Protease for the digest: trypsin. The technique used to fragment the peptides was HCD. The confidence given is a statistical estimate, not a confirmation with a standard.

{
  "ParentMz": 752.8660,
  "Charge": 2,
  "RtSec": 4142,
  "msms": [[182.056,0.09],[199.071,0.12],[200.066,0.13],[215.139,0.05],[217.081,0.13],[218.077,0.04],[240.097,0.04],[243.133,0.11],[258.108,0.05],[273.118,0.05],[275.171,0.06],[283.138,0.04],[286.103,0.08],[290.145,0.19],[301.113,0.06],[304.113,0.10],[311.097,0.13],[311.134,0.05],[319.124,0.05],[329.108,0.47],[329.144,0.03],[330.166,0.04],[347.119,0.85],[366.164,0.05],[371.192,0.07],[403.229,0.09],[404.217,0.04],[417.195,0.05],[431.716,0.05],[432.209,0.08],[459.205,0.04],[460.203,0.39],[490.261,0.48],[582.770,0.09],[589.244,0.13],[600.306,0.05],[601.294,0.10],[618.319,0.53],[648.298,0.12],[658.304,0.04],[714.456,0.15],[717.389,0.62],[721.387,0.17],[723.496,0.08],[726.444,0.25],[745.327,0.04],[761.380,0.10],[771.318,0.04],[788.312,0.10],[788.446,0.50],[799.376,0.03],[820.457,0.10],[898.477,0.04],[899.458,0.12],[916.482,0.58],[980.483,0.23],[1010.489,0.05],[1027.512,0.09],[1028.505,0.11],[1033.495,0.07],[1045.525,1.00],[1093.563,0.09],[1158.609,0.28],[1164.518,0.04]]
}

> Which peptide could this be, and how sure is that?
[+43.0058]-SSEIEQAVQSLDR
Reliability: confident, 99%

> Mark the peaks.
y9 at 1045.525, b3 at 347.119, y6 at 717.389, y8 at 916.482, y5 at 618.319, y4 at 490.261, b3-18 at 329.108, b4 at 460.203, y10 at 1158.609, y2 at 290.145, b5 at 589.244, b2-18 at 200.066, int. SE at 217.081, y8-17 at 899.458, int. SE-18 at 199.071, y9-17 at 1028.505, int. EI at 243.133, y5-17 at 601.294, y3 at 403.229, y9-18 at 1027.512, a4 at 432.209, int. IEQ at 371.192, y2-17 at 273.118, y5-18 at 600.306, int. EQ at 258.108, a3 at 319.124, int. EI-28 at 215.139, int. EQA-18 at 311.134, int. SEI at 330.166, b2 at 218.077, int. SEIE at 459.205, int. EQ-18 at 240.097, y8-18 at 898.477, b7-17 at 771.318, int. EQA at 329.144

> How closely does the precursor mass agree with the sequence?
A theoretical m/z of 752.8655 puts the error at +0.6 ppm.